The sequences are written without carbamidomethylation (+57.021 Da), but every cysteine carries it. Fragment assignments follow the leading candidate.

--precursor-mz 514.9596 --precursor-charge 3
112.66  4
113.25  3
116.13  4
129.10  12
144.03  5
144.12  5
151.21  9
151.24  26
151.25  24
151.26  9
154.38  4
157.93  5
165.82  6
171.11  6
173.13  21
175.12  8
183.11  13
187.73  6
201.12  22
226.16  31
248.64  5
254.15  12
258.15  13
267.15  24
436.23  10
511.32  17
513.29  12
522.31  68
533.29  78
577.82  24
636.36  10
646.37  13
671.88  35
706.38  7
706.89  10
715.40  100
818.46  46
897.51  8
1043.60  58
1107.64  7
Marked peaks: 175.12 is y1, 436.23 is y3, 533.29 is y4, 267.15 is y4(2+), 646.37 is y5, 818.46 is y7, 1043.60 is y9, 522.31 is y9(2+), 636.36 is y11(2+), 671.88 is y12(2+), 715.40 is y13(2+), 201.12 is b2, 897.51 is b9, 1107.64 is b11, 577.82 is y10-H2O(2+), 183.11 is b2-H2O, 254.15 is b3-H2O, 173.13 is a2, 171.11 is internal AV, 226.16 is internal PK, 258.15 is internal SAV, 511.32 is internal PKTAL
Sequence: ISAVEPKTALPFNR (high, 99%)
Chemical formula: C70H115N19O20; Calculated mass: 1541.8566 Da; Share of listed intensity explained: 80%; Cleavages seen: 9 of 13; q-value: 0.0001; Neutral mass: 1541.857 Da

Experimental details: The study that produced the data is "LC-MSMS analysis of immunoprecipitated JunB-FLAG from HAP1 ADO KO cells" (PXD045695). The sample under study is from Homo sapiens. Recorded for this sample: strain: HAP1; material: cells; genotype: ADO knockout, transfected with JUNB-FLAG plasmid; health: chronic myelogenous leukemia derived cell line; treatment: non-targeting control siRNA; dose: 25 nM siRNA; medium: IMDM; extract: JUNB-FLAG immunoprecipitation (Flag-Trap), Arg-C digest. Instrument: Orbitrap Eclipse, HCD.